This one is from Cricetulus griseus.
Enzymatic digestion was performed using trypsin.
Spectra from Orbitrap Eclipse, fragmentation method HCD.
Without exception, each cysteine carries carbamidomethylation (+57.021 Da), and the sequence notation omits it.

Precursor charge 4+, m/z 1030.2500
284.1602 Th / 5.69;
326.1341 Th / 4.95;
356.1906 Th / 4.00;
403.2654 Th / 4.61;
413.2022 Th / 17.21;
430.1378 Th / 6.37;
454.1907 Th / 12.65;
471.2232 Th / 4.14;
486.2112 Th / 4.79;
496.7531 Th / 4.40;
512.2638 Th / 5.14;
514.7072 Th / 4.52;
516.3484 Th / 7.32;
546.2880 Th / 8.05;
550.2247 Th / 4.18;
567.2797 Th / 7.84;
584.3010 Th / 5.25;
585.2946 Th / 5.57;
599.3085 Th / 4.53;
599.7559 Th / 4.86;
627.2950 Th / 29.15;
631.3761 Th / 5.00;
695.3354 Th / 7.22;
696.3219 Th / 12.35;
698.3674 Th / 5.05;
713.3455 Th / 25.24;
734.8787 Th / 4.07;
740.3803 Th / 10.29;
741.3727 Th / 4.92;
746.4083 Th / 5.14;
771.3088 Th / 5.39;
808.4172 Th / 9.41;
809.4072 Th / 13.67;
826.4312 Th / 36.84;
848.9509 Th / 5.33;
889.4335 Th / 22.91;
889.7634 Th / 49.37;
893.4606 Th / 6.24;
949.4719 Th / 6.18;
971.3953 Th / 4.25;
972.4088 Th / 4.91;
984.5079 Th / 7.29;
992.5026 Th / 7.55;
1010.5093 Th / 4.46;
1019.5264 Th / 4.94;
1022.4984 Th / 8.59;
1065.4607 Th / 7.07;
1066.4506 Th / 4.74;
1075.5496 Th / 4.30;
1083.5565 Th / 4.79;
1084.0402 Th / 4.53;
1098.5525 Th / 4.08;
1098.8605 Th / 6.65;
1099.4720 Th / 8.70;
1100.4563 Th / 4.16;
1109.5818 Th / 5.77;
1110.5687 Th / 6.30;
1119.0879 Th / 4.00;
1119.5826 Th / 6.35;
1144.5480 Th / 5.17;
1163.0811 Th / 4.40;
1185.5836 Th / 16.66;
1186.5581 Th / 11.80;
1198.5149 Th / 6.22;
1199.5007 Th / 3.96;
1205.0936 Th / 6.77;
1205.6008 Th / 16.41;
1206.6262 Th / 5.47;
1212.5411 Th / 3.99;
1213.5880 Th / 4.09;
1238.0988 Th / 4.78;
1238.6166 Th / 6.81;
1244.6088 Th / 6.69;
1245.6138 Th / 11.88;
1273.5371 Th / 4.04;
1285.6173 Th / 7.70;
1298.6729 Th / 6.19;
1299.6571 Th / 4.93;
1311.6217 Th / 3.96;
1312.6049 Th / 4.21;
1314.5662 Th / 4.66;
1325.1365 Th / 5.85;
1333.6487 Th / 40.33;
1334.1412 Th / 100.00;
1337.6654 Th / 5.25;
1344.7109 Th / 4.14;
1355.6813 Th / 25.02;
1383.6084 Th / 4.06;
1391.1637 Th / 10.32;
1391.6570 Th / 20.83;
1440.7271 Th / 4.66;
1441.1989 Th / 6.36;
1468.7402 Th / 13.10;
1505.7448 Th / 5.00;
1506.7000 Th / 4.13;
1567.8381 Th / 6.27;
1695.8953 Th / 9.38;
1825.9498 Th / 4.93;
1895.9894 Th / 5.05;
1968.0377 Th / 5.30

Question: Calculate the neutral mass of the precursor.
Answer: That works out to 4116.971 Da: (m/z − 1.00728) × 4.

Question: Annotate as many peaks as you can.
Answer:
m/z 284.16: internal-PSV
m/z 356.19: b3
m/z 403.27: y3
m/z 413.20: internal-PSVE
m/z 430.14: internal-DPCG
m/z 454.19: b4-NH3
m/z 471.22: b4
m/z 516.35: y4
m/z 567.28: b5-NH3
m/z 584.30: b5
m/z 627.30: internal-PSVEVD
m/z 631.38: y5
m/z 695.34: b6-H2O
m/z 696.32: b6-NH3
m/z 713.35: b6
m/z 734.88: y12++
m/z 746.41: y6
m/z 808.42: b7-H2O
m/z 809.41: b7-NH3
m/z 826.43: b7
m/z 889.43: y25+++
m/z 889.76: y25+++ M+1
m/z 893.46: y7
m/z 992.50: b9-H2O
m/z 1010.51: b9
m/z 1019.53: y19++
m/z 1022.50: y8
m/z 1083.56: y20++
m/z 1109.58: b10
m/z 1110.57: y21-NH3++
m/z 1119.09: y21++
m/z 1119.58: y21++ M+1
m/z 1185.58: y9
m/z 1205.09: y23++
m/z 1205.60: y23++ M+1
m/z 1238.62: b11
m/z 1298.67: y10
m/z 1325.14: y25-NH3++
m/z 1333.65: y25++
m/z 1334.14: y25++ M+1
m/z 1337.67: y11-H2O
m/z 1355.68: y11
m/z 1391.16: y26++
m/z 1391.66: y26++ M+1
m/z 1468.74: y12
m/z 1567.84: y13
m/z 1695.90: y15
m/z 1895.99: y17

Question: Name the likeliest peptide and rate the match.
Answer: QVQDLELPSVEVDPCGDAQAAAEGAVLGLYEFDDLKQK (0.99)

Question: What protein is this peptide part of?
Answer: Cytosol aminopeptidase (Lap3, A0A098KXE1), residues 131 to 168 (other genes whose proteins hold it: 3).